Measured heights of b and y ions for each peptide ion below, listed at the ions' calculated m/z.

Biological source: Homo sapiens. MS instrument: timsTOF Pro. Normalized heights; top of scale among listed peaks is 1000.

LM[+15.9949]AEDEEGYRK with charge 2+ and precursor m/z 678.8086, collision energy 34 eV
1096.491; 1000 [y(9)]
652.341; 960 [y(5)]
523.299; 775 [y(4)]
261.127; 749 [b(2)]
466.277; 729 [y(3)]
1025.453; 729 [y(8)]
781.384; 629 [y(6)]
896.411; 609 [y(7)]
332.164; 464 [b(3)]
576.233; 437 [b(5)]
834.319; 391 [b(7)]
705.276; 344 [b(6)]
303.214; 278 [y(2)]
461.206; 219 [b(4)]
1243.526; 205 [y(10)]

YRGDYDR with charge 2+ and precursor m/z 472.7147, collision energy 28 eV
625.258; 1000 [y(5)]
492.220; 952 [b(4)]
453.209; 612 [y(3)]
770.310; 526 [b(6)]
377.193; 198 [b(3)]
655.283; 198 [b(5)]
568.236; 164 [y(4)]
320.172; 126 [b(2)]
290.146; 76 [y(2)]

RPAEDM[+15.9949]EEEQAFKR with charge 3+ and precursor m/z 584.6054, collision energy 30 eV
569.268; 1000 [b(5)]
778.421; 817 [y(6)]
521.319; 743 [y(4)]
649.378; 720 [y(5)]
845.346; 511 [b(7)]
450.282; 418 [y(3)]
454.241; 405 [b(4)]
716.303; 393 [b(6)]
907.463; 306 [y(7)]
974.388; 256 [b(8)]
325.198; 202 [b(3)]
487.698; 175 [b(8)^2]
358.655; 136 [b(6)^2]
389.714; 133 [y(6)^2]
325.193; 132 [y(5)^2]
1103.431; 131 [b(9)]
798.354; 127 [y(13)^2]
423.177; 120 [b(7)^2]
552.219; 120 [b(9)^2]
303.214; 118 [y(2)]
454.235; 105 [y(7)^2]
592.274; 94 [y(9)^2]
1036.506; 93 [y(8)]
254.161; 82 [b(2)]
651.767; 49 [b(11)^2]
285.138; 47 [b(5)^2]
749.828; 43 [y(12)^2]
261.163; 42 [y(4)^2]
789.349; 42 [b(13)^2]
518.757; 36 [y(8)^2]
1298.568; 30 [y(10)]
616.248; 28 [b(10)^2]
1183.541; 26 [y(9)]
1302.527; 24 [b(11)]
1231.490; 19 [b(10)]
1449.595; 13 [b(12)]
714.309; 12 [y(11)^2]
649.788; 5 [y(10)^2]

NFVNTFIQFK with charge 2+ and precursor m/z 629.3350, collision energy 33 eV
262.119; 1000 [b(2)]
361.187; 824 [b(3)]
535.324; 706 [y(4)]
422.240; 612 [y(3)]
964.489; 600 [b(8)]
996.551; 447 [y(8)]
897.483; 435 [y(7)]
576.278; 235 [b(5)]
682.392; 118 [y(5)]

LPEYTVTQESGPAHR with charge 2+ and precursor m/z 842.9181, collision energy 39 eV
537.289; 1000 [y(5)]
604.298; 860 [b(5)]
982.470; 702 [y(9)]
503.250; 631 [b(4)]
480.268; 623 [y(4)]
312.178; 553 [y(2)]
211.144; 518 [b(2)]
881.422; 491 [y(8)]
753.364; 447 [y(7)]
340.187; 430 [b(3)]
1081.538; 430 [y(10)]
703.366; 368 [b(6)]
624.321; 351 [y(6)]
1474.692; 351 [y(13)]
1345.650; 237 [y(12)]
804.414; 211 [b(7)]
1182.586; 202 [y(11)]
1061.515; 193 [b(9)]

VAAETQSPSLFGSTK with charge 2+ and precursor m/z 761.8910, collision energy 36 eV
836.451; 1000 [y(8)]
923.483; 914 [y(9)]
371.193; 736 [b(4)]
392.214; 628 [y(4)]
1423.706; 622 [y(14)]
472.240; 607 [b(5)]
652.366; 557 [y(6)]
1051.542; 543 [y(10)]
600.299; 521 [b(6)]
242.150; 486 [b(3)]
687.331; 471 [b(7)]
739.398; 428 [y(7)]
1152.589; 364 [y(11)]
539.282; 357 [y(5)]
984.500; 336 [b(10)]
248.160; 214 [y(2)]
784.384; 193 [b(8)]
871.416; 157 [b(9)]
1281.632; 71 [y(12)]

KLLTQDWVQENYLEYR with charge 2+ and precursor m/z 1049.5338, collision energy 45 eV
338.182; 1000 [y(2)]
467.225; 613 [y(3)]
355.270; 567 [b(3)]
584.377; 531 [b(5)]
456.318; 505 [b(4)]
699.404; 500 [b(6)]
580.309; 495 [y(4)]
1213.585; 485 [y(9)]
1114.516; 474 [y(8)]
984.551; 438 [b(8)]
857.415; 387 [y(6)]
743.372; 356 [y(5)]
885.483; 273 [b(7)]
1514.691; 263 [y(11)]
1399.664; 206 [y(10)]
1355.695; 196 [b(11)]
986.458; 191 [y(7)]
1112.610; 180 [b(9)]
1241.652; 103 [b(10)]
1642.750; 67 [y(12)]

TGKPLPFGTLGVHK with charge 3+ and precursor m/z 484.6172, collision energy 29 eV
497.308; 1000 [b(5)]
711.415; 797 [y(7)]
284.172; 619 [y(2)]
440.262; 558 [y(4)]
553.346; 426 [y(5)]
478.272; 404 [y(9)^2]
858.483; 357 [y(8)]
384.224; 232 [b(4)]
654.393; 225 [y(6)]
594.361; 213 [b(6)]
287.171; 152 [b(3)]
955.536; 152 [y(9)]
297.684; 130 [b(6)^2]
277.176; 128 [y(5)^2]
356.211; 103 [y(7)^2]
798.451; 103 [b(8)]
535.306; 101 [b(11)^2]
399.729; 97 [b(8)^2]
534.814; 95 [y(10)^2]
383.240; 85 [y(3)]
450.253; 79 [b(9)^2]
371.218; 65 [b(7)^2]
1012.583; 60 [b(10)]
899.499; 55 [b(9)]
583.340; 53 [y(11)^2]
1069.604; 52 [b(11)]
741.429; 43 [b(7)]

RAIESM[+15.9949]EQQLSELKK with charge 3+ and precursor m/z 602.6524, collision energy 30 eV
557.304; 1000 [b(5)]
704.340; 901 [b(6)]
604.366; 873 [y(5)]
545.253; 615 [b(9)^2]
417.195; 563 [b(7)^2]
470.272; 540 [b(4)]
481.224; 504 [b(8)^2]
717.451; 413 [y(6)]
833.382; 389 [b(7)]
845.509; 369 [y(7)]
423.258; 349 [y(7)^2]
341.230; 337 [b(3)]
487.287; 270 [y(8)^2]
551.809; 250 [y(9)^2]
973.568; 242 [y(8)]
388.292; 210 [y(3)]
625.326; 210 [y(10)^2]
275.208; 206 [y(2)]
601.795; 206 [b(10)^2]
1089.499; 206 [b(9)]
1418.658; 143 [b(12)]
517.334; 99 [y(4)]
961.441; 40 [b(8)]
1102.610; 40 [y(9)]

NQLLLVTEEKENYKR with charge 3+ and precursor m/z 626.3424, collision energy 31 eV
598.799; 1000 [y(9)^2]
704.875; 645 [y(11)^2]
817.959; 530 [y(13)^2]
419.233; 493 [y(6)^2]
761.417; 484 [y(12)^2]
548.275; 406 [y(8)^2]
356.193; 346 [b(3)]
648.333; 290 [y(10)^2]
966.500; 286 [y(7)]
709.363; 272 [y(5)]
303.214; 226 [y(2)]
469.277; 226 [b(4)]
649.354; 226 [b(11)^2]
1196.591; 212 [y(9)]
1408.743; 184 [y(11)]
1295.659; 171 [y(10)]
483.754; 166 [y(7)^2]
580.320; 147 [y(4)]
243.109; 115 [b(2)]
837.458; 101 [y(6)]
1095.543; 97 [y(8)]

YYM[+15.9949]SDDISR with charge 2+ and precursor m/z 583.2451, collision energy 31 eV
692.321; 1000 [y(6)]
605.289; 661 [y(5)]
262.151; 634 [y(2)]
839.356; 562 [y(7)]
327.134; 500 [b(2)]
474.169; 500 [b(3)]
490.262; 420 [y(4)]
375.235; 393 [y(3)]
1002.420; 196 [y(8)]

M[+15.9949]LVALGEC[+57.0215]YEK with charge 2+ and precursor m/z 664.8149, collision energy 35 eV
360.195; 1000 [b(3)]
969.435; 444 [y(8)]
599.249; 343 [y(4)]
261.127; 323 [b(2)]
1068.503; 286 [y(9)]
785.313; 223 [y(6)]
728.292; 203 [y(5)]
276.155; 180 [y(2)]
601.338; 175 [b(6)]
898.398; 163 [y(7)]
544.316; 143 [b(5)]
431.232; 140 [b(4)]
439.219; 140 [y(3)]

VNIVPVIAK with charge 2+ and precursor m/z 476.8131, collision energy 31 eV
527.355; 1000 [y(5)]
626.424; 748 [y(6)]
331.234; 600 [y(3)]
430.302; 568 [y(4)]
739.508; 442 [y(7)]
853.551; 326 [y(8)]